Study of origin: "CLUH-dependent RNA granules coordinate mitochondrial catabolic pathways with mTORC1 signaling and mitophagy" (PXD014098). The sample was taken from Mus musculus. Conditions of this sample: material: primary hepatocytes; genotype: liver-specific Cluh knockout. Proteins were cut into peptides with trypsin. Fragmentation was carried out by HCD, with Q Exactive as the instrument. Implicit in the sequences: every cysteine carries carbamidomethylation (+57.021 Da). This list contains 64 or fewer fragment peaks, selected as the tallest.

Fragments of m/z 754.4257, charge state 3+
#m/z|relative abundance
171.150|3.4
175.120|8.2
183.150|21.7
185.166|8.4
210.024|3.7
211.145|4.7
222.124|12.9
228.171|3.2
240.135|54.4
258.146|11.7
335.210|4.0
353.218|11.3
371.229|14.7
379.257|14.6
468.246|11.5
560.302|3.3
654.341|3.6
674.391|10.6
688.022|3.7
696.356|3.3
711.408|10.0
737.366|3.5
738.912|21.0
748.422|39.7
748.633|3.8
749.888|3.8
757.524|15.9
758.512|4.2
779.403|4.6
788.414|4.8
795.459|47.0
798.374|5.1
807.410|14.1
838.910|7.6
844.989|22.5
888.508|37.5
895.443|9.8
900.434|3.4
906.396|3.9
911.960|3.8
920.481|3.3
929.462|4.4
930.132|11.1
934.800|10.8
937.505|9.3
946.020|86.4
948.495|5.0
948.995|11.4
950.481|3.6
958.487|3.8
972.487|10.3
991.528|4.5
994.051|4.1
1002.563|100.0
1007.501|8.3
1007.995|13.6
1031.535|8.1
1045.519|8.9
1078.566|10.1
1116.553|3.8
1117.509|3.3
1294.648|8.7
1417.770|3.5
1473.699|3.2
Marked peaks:
y1: 175.120
y6++: 379.257
y11++: 674.391
y12++: 738.912
y13++: 795.459
y14++: 844.989
y15++: 888.508
y16++: 946.020
y17++: 1002.563
y18+++: 711.408
b2: 258.146
b3: 371.229
y16-NH3++: 937.505
y17-NH3++: 994.051
b2-H2O: 240.135
b3-H2O: 353.218
b4-H2O: 468.246
b6-H2O: 654.341
precursor-H2O+++: 748.422
Peptide candidates:
  EKLDSVIEFSIQDSLLIRR, almost certain
Formula: C100H169N27O32
Monoisotopic mass: 2260.2427 Da
Precursor mass error: +5.6 ppm
Bond coverage: 10 of 18
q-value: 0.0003
Protein match: Adenylate kinase 2, mitochondrial (Ak2, Q9WTP6)
Location: 120-138
Neutral mass: 2260.255 Da
Residues the ladder does not order: F9-D13, S14-R18